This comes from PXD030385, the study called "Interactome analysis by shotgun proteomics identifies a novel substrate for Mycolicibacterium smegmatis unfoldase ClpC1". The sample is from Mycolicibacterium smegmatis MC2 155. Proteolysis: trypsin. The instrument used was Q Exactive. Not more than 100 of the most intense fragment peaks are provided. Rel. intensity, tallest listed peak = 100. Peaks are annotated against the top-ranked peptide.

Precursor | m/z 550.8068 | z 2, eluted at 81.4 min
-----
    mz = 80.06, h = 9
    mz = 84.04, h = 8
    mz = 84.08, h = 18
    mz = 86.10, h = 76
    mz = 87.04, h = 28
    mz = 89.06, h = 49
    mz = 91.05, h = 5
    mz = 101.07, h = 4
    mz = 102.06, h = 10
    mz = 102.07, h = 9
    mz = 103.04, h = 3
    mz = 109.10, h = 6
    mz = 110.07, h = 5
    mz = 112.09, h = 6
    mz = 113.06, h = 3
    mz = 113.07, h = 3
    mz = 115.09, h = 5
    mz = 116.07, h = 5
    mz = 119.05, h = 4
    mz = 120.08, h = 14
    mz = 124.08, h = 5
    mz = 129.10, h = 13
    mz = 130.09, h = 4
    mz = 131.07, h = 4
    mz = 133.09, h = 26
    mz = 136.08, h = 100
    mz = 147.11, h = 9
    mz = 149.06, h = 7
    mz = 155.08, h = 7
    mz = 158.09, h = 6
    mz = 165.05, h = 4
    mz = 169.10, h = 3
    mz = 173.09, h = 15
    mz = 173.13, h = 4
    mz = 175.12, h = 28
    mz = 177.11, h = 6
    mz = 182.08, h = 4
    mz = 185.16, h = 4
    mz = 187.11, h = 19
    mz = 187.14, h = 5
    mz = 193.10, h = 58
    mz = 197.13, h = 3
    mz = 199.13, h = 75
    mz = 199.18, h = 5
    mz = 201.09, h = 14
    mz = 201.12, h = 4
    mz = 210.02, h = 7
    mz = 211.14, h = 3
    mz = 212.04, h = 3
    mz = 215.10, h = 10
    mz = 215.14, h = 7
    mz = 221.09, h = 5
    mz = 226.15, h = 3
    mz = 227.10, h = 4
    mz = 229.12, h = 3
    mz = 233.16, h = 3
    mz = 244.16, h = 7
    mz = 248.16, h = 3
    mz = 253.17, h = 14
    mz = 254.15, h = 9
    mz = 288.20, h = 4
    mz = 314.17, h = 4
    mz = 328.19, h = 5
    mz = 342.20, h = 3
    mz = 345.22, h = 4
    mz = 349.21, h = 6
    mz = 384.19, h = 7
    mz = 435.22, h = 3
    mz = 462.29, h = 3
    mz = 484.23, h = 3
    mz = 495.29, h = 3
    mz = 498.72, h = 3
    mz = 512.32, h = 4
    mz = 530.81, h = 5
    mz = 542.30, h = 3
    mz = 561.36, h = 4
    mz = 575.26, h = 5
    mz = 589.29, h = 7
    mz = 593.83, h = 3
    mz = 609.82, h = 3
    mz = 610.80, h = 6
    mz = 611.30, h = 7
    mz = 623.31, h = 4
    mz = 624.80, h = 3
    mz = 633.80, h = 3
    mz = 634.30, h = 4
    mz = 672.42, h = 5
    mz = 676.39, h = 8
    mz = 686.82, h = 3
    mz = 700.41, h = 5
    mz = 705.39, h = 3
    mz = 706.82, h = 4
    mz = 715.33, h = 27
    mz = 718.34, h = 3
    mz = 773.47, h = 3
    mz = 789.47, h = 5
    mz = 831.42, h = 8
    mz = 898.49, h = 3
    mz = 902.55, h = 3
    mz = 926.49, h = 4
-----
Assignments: {"y1 +R": 175.12, "y5": 589.29, "y6 +E": 718.34, "y7 +L": 831.42, "b4": 512.32, "b6 +TS": 700.41, "b8 +PE": 926.49, "y1-NH3": 158.09, "y3-NH3": 384.19, "b2-NH3": 253.17, "b4-NH3": 495.29, "precursor-NH3++": 542.30, "immonium E-H2O": 84.04, "immonium L/I": 86.10, "immonium E": 102.06, "immonium R-NH3": 112.09}
Interpretation: LRLETSPER
Confidence in the match: 0.99
Formula: C46H81N15O16
Explained intensity: 20%
Bond coverage: 5 of 8
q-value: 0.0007
Organism: Mycolicibacterium smegmatis
Observed mass: 1099.599 Da
Order not fixed by the main ion series: L1-R2, T5-S6, P7-E8